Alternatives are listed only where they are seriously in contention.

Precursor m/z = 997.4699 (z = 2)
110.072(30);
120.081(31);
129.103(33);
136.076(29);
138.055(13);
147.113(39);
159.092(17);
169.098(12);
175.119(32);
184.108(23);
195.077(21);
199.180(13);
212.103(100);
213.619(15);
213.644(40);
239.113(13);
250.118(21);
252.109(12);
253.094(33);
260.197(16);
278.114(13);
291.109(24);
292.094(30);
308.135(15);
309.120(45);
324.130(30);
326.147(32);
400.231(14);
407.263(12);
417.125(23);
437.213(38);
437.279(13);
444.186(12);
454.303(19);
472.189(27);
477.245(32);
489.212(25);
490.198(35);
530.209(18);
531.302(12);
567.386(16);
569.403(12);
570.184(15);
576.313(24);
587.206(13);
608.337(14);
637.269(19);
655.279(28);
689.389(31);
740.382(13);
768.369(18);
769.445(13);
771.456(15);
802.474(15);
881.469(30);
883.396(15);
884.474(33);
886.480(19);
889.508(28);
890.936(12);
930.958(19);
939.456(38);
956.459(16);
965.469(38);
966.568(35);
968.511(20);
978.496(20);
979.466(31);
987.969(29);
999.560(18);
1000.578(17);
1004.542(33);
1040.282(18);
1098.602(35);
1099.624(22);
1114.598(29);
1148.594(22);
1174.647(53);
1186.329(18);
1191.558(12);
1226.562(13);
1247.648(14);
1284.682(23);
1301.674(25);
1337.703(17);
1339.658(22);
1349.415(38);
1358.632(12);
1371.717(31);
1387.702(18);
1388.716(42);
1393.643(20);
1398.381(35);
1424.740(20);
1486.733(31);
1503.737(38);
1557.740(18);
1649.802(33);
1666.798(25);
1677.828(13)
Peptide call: HDALW(diox)IDM(ox)NEISNFIK
Match probability: 0.90
Monoisotopic mass: 1992.9251 Da; Matched intensity: 19%; Backbone bonds with an ion: 11 of 15; Protein match: Sucrase-isomaltase, intestinal (si, A0AC58HWA7); Neutral mass: 1992.925 Da; Stretches of unproven order: H1-D2, M8-E10, S12-N13
Fragment annotation:
mz,ion
110.072,imm(H)
120.081,imm(F)
129.103,y1-H2O
147.113,y1
159.092,imm(W)
253.094,b2
260.197,y2
324.130,b3
407.263,y3
437.213,b4
608.337,y5
637.269,b10 2+
655.279,b5
768.369,b6
883.396,b7
965.469,precursor-CH4SO 2+
1226.562,y10
1339.658,y11
1557.740,y12

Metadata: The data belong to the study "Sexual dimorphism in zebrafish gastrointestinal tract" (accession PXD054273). organism=Danio rerio. Label-free proteomics of the zebrafish gastrointestinal tract to identify proteins underlying sexual dimorphism in digestion, absorption and drug metabolism. Recorded for this sample: material: gastrointestinal tract. Protease: trypsin. Precursors were fragmented using HCD; instrument: Q Exactive HF.